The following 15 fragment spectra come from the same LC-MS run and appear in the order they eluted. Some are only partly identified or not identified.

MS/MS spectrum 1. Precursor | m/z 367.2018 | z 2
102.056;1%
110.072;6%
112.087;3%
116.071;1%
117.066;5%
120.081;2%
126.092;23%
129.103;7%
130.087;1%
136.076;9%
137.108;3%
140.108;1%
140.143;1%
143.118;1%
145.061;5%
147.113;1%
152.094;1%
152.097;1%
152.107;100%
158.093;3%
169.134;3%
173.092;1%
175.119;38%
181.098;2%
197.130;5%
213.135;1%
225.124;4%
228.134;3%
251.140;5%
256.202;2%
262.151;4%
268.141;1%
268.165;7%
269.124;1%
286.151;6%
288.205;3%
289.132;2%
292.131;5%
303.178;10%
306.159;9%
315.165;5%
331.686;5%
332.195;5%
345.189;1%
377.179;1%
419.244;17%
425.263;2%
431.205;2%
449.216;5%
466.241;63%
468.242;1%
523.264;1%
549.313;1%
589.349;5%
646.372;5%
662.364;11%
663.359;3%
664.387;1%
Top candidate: no confident match
Measured neutral mass: 732.389 Da

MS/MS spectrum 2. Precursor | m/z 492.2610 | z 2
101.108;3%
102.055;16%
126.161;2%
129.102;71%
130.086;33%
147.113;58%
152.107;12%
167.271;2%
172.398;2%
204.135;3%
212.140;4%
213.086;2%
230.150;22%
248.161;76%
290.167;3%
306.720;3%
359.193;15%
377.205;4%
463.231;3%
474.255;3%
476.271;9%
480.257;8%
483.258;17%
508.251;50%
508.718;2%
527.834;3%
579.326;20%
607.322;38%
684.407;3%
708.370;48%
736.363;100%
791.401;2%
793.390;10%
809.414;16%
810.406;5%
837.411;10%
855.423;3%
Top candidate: no reliable match
Measured neutral mass: 982.507 Da

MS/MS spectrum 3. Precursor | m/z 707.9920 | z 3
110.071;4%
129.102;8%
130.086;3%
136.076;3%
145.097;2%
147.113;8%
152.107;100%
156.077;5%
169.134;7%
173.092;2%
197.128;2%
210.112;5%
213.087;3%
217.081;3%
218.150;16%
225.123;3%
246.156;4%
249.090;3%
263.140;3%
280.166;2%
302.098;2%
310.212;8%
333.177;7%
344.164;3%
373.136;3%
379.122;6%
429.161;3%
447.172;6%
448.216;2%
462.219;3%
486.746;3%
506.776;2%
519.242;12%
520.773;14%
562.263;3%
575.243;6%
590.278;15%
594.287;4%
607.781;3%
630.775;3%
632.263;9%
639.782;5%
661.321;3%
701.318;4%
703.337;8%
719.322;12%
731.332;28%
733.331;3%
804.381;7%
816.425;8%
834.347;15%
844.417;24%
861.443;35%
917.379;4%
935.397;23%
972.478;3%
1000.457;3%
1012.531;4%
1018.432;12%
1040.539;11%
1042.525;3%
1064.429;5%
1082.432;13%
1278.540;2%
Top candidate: unidentified
Measured neutral mass: 2120.954 Da

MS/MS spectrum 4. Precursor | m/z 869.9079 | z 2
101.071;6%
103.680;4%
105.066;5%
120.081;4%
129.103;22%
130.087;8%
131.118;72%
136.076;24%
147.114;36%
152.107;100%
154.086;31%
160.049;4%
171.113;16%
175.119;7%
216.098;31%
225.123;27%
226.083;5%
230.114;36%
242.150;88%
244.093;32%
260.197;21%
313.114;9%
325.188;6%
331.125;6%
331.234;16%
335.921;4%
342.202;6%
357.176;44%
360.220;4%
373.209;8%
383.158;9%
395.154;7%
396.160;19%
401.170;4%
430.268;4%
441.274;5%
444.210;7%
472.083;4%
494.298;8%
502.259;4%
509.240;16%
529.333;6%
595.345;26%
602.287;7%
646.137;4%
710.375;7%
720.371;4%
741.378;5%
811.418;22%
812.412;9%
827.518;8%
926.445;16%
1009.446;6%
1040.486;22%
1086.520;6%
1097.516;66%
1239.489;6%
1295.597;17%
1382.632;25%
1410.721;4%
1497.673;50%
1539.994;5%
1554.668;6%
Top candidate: no confident match
Measured neutral mass: 1737.801 Da

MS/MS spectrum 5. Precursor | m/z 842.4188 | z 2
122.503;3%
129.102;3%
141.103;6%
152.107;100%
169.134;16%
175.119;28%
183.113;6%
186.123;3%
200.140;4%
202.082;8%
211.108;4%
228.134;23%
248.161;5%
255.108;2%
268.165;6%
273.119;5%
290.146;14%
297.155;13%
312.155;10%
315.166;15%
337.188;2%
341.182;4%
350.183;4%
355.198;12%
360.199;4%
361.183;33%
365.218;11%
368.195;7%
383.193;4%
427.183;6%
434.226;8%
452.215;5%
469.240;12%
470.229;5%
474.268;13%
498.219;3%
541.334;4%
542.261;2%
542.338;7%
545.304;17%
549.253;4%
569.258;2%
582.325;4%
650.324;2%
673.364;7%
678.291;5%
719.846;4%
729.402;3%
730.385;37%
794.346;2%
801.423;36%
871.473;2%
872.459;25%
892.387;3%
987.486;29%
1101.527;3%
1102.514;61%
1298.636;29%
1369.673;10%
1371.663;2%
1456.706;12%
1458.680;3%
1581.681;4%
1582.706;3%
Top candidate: not identified
Measured neutral mass: 1682.823 Da

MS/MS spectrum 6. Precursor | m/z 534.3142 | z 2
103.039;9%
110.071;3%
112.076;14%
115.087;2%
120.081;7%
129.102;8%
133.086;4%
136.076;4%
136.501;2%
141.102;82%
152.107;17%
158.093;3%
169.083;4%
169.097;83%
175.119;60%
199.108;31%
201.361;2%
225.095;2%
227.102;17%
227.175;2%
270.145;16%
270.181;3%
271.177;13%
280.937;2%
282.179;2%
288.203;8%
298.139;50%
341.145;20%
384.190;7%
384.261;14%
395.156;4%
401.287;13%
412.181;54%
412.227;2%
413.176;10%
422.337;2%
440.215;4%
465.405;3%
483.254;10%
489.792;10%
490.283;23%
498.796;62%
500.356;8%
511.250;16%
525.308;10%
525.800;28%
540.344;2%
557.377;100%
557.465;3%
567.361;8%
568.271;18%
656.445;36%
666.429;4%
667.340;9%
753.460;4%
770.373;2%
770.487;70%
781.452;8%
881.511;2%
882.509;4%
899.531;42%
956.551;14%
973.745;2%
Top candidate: APEIAQLGLR
Match probability: 0.60
Next best: APEIAQGLLR (0.05)
The order of two neighbouring residues is in doubt.
Measured neutral mass: 1066.614 Da
Assignments (best match):
175.12  y1
288.20  y2
770.49  y7
899.53  y8
498.80  y9²⁺
169.10  b2
298.14  b3
158.09  y1-NH3
271.18  y2-NH3
753.46  y7-NH3
882.51  y8-NH3
489.79  y9-H2O²⁺
490.28  y9-NH3²⁺
141.10  a2
270.15  a3
525.31  precursor-H2O²⁺
525.80  precursor-NH3²⁺
199.11  internal PE-CO
227.10  internal PE

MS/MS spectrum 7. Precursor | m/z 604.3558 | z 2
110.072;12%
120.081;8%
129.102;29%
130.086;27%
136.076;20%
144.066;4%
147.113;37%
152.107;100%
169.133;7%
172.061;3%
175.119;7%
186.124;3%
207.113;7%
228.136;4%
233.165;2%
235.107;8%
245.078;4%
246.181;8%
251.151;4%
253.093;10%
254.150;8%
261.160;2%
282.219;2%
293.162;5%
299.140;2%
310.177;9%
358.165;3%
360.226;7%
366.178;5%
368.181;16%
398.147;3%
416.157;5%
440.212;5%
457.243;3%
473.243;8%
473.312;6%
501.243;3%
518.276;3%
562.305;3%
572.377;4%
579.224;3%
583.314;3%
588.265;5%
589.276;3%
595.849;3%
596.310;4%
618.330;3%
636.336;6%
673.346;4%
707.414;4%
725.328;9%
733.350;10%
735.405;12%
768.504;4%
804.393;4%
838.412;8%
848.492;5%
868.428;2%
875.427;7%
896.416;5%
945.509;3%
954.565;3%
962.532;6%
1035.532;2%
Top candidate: none found
Measured neutral mass: 1206.697 Da

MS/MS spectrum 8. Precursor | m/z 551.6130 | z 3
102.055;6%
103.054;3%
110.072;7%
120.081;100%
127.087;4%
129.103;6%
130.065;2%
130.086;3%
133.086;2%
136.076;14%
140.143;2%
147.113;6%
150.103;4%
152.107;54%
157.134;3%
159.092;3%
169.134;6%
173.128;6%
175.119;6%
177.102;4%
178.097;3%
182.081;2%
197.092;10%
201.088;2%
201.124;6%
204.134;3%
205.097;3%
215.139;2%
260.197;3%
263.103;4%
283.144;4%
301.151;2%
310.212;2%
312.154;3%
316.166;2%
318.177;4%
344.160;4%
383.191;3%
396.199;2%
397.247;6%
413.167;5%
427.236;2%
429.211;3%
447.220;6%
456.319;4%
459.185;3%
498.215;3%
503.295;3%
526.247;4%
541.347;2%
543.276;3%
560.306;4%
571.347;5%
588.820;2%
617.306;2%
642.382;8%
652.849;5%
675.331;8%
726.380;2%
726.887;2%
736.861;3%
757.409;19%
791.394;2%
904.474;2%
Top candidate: SLK[Crotonyl]FTEGFDIENGK
Match probability: 0.98
Monoisotopic mass: 1651.8094 Da
Explained intensity: 41%
Bonds covered: 8 of 13
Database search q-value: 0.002
From protein: Glycerophosphodiester phosphodiesterase, periplasmic (glpQ, P09394)
Species: Escherichia coli
Measured neutral mass: 1651.817 Da
Assignments:
147.11  y1
204.13  y2
318.18  y3
447.22  y4
560.31  y5
675.33  y6
201.12  b2
397.25  b3
129.10  y1-H2O
130.09  y1-NH3
301.15  y3-NH3
429.21  y4-H2O
543.28  y5-NH3
173.13  a2
102.06  imm. E
120.08  imm. F

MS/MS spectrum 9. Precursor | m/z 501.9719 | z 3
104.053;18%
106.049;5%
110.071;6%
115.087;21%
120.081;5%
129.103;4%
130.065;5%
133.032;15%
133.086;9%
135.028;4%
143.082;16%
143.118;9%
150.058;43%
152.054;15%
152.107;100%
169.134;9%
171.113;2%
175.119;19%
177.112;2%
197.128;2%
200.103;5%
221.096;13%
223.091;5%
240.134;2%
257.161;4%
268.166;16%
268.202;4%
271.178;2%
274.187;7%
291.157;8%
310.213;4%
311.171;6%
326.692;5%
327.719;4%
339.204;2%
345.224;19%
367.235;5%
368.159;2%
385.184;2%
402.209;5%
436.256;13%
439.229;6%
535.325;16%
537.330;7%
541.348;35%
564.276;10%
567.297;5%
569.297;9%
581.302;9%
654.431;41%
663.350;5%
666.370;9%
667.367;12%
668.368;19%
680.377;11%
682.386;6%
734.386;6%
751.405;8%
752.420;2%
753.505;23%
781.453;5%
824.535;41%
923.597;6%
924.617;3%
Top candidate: no peptide assigned
Measured neutral mass: 1502.894 Da

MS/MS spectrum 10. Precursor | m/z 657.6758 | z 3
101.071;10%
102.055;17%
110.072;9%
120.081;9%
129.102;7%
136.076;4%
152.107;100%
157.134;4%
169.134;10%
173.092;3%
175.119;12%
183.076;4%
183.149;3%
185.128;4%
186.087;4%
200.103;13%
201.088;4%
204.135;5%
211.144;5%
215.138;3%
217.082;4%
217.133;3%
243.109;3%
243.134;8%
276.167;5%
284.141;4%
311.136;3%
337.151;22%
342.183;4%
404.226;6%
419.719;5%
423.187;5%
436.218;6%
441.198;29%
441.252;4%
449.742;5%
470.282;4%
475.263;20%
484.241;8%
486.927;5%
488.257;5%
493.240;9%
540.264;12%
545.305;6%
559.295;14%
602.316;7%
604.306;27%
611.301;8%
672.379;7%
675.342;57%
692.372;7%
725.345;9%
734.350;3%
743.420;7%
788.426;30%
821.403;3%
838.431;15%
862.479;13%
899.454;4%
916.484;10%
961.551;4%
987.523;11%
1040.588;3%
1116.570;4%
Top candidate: none found
Measured neutral mass: 1970.006 Da

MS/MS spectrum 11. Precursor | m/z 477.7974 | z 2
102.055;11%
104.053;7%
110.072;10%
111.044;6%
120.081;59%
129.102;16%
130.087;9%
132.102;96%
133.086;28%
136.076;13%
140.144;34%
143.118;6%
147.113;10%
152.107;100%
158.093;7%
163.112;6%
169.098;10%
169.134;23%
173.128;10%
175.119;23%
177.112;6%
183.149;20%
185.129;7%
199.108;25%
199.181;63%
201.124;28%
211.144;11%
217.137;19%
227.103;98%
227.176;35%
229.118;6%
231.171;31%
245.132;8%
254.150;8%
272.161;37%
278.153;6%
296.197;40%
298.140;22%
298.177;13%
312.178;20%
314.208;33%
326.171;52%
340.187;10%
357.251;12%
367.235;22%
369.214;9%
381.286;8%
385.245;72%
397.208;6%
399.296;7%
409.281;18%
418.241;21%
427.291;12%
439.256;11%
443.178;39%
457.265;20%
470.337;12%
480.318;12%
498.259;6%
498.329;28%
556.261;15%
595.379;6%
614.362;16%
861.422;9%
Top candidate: IISLAPEVL
Match probability: 0.95
Monoisotopic mass: 953.5797 Da
Explained intensity: 44%
Bonds covered: 7 of 8
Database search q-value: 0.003
From protein: Large ribosomal subunit protein uL14 (rplN, P0ADY5)
Species: Escherichia coli
Measured neutral mass: 953.580 Da
Assignments:
132.10  y1
231.17  y2
457.27  y4
227.18  b2
314.21  b3
427.29  b4
498.33  b5
595.38  b6
439.26  y4-H2O
296.20  b3-H2O
409.28  b4-H2O
480.32  b5-H2O
199.18  a2
399.30  a4
470.34  a5
254.15  internal SLA-H2O
272.16  internal SLA
298.14  internal APE
326.17  internal PEV
369.21  internal SLAP
385.25  internal ISLA
397.21  internal APEV
102.06  imm. E

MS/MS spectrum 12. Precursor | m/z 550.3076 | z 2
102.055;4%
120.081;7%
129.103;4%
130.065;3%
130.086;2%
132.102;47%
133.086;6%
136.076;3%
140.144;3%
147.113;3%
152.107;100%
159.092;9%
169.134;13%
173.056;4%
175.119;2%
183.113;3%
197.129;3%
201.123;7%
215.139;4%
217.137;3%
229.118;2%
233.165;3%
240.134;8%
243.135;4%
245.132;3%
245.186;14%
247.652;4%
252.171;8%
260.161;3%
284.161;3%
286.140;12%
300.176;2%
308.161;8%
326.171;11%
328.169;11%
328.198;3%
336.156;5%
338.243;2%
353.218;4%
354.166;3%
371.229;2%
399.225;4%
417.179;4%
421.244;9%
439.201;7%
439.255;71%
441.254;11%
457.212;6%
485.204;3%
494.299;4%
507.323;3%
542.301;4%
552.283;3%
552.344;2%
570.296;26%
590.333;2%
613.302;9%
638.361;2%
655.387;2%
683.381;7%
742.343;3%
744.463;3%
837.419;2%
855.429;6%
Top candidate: LEK[Crotonyl]MIGDLL
Match probability: 0.90
Monoisotopic mass: 1098.5995 Da
Explained intensity: 46%
Bonds covered: 6 of 8
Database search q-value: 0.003
From protein: Transaldolase B (talB, P0A871)
Species: Escherichia coli
Measured neutral mass: 1098.601 Da
Assignments:
132.10  y1
245.19  y2
243.14  b2
439.26  b3
570.30  b4
683.38  b5
855.43  b7
399.23  y4-H2O
421.24  b3-H2O
552.28  b4-H2O
837.42  b7-H2O
215.14  a2
542.30  a4
655.39  a5
286.14  internal IGD
417.18  internal MIGD
439.20  internal EK[Crotonyl]M-H2O
441.25  internal K[Crotonyl]MI
457.21  internal EK[Crotonyl]M
102.06  imm. E

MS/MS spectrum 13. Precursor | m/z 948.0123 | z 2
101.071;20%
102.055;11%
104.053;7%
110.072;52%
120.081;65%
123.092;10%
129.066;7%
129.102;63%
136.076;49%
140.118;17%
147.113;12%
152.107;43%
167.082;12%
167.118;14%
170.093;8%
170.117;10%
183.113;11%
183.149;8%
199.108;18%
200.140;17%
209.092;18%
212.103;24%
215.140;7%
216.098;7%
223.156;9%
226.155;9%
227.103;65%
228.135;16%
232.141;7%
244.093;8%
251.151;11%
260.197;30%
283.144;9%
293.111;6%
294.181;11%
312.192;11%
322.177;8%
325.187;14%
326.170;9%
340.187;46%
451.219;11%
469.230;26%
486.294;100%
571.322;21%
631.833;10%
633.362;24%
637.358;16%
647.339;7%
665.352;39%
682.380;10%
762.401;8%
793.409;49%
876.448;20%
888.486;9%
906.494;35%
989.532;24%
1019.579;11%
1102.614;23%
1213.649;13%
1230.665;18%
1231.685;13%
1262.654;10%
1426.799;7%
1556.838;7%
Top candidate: none found
Measured neutral mass: 1894.010 Da

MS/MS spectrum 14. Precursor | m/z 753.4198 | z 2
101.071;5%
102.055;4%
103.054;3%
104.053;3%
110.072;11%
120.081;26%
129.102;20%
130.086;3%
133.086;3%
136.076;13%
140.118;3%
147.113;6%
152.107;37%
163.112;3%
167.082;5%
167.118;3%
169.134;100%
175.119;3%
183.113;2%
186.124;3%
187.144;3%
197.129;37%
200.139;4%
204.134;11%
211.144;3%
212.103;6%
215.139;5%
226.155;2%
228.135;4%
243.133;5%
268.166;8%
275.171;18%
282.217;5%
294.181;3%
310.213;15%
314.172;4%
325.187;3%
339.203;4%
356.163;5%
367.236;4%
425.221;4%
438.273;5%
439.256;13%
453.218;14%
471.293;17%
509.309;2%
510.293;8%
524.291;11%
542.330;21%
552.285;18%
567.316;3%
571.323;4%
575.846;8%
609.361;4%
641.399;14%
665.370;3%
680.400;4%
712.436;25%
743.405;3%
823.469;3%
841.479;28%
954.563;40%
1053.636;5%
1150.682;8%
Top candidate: none found
Measured neutral mass: 1504.825 Da

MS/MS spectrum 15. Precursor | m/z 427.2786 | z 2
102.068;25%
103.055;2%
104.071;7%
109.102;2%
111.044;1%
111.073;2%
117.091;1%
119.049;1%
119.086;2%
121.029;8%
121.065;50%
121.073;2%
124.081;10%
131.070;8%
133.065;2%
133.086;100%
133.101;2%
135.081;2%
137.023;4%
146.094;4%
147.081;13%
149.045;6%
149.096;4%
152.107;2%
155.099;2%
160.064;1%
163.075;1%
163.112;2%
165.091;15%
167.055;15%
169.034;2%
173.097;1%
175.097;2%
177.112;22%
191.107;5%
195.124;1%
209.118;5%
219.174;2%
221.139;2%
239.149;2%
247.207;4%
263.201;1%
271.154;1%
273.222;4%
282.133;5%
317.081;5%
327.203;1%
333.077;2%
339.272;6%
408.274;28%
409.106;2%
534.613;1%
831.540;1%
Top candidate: unidentified
Measured neutral mass: 852.543 Da

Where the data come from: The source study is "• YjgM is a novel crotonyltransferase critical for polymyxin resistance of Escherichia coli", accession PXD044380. The sample was sourced from Escherichia coli. Sample conditions: material: whole-cell protein; genotype: wild type; extract: crotonyl-lysine peptide enrichment. Protein cleavage by trypsin. Peptides were fragmented with HCD and the spectra were recorded on Q Exactive.